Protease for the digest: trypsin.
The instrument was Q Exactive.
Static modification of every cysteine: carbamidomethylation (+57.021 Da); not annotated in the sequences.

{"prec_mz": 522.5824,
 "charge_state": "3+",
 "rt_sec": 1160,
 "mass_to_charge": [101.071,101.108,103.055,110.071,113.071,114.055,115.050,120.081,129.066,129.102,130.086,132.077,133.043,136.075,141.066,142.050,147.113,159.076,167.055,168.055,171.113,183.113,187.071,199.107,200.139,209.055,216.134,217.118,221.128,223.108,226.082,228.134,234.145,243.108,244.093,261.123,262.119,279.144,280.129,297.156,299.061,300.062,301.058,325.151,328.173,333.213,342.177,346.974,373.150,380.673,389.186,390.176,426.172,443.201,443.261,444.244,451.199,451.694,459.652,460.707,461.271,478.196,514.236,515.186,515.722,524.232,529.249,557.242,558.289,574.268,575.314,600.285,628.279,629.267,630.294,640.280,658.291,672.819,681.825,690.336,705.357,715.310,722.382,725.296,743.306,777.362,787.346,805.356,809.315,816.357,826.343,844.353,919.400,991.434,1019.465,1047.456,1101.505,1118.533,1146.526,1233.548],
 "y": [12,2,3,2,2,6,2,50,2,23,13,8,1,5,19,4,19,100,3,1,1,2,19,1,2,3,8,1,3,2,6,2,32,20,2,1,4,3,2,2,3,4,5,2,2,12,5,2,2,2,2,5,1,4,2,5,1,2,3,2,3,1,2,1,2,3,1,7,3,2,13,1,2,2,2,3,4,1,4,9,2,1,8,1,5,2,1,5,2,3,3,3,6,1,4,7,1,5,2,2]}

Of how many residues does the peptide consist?
14 residues.

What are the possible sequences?
DAGNRDNTFNQVSK
Posterior probability: 99%
Also possible: nothing close

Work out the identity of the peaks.
159.076 → a2
120.081 → imm. F
234.145 → y2
129.102 → y1-H2O
243.108 → int NQ
147.113 → y1
187.071 → b2
575.314 → y5
130.086 → y1-NH3
333.213 → y3
101.071 → imm. Q
690.336 → y12^2+
722.382 → y6
216.134 → y2-H2O
226.082 → b3-H2O
743.306 → b7
342.177 → int NQV
390.176 → int FNQ
444.244 → y4-NH3
681.825 → y12-NH3^2+
658.291 → b12-NH3^2+
262.119 → int FN
443.201 → int GNRD
844.353 → b8
826.343 → b8-H2O
461.271 → y4
558.289 → y5-NH3
816.357 → a8
514.236 → b5
629.267 → b6
244.093 → b3
443.261 → y4-H2O
101.108 → imm. K
200.139 → int QV-CO
129.066 → int AG
705.357 → y6-NH3
228.134 → int QV
328.173 → int GNR
217.118 → y2-NH3
715.310 → a7
478.196 → int DNTF
725.296 → b7-H2O

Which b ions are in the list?
b2, b3, b5, b6, b7 and b8.

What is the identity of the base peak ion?
Identity of m/z 159.076: a2 - the first 2 residues (DA), charge 1+, minus CO.

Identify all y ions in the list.
y1, y2, y3, y4, y5, y6 and y12.